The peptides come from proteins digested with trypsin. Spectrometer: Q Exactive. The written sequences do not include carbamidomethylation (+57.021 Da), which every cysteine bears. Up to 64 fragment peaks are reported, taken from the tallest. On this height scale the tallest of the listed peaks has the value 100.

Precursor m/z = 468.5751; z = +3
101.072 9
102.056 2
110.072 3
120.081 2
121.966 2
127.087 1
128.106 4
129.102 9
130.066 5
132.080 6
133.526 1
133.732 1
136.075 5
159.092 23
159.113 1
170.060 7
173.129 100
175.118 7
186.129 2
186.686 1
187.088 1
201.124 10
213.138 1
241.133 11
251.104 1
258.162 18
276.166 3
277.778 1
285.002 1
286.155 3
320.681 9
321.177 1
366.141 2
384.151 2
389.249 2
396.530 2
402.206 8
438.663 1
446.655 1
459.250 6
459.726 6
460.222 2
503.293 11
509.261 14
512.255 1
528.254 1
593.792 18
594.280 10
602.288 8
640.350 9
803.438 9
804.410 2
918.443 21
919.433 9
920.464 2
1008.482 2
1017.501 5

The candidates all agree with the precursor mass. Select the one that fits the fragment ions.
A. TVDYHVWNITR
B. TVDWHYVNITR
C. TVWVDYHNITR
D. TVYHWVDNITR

Pick C, TVWVDYHNITR. Matched b and y ions by option: 6 for A, 6 for B, 13 for C and 6 for D.

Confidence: almost certain, 99%
Peak labels: 110.07 is Imm-H; 136.08 is Imm-Y; 159.09 is Imm-W; 173.13 is a2; 175.12 is y1; 201.12 is b2; 276.17 is y2; 286.16 is VW internal; 320.68 is y5++; 389.25 is y3; 402.21 is y6++; 459.73 is y7++; 503.29 is y4; 509.26 is y8++; 528.25 is YHNI internal; 593.79 is y9-NH3++; 602.29 is y9++; 640.35 is y5; 918.44 is y7; 1017.50 is y8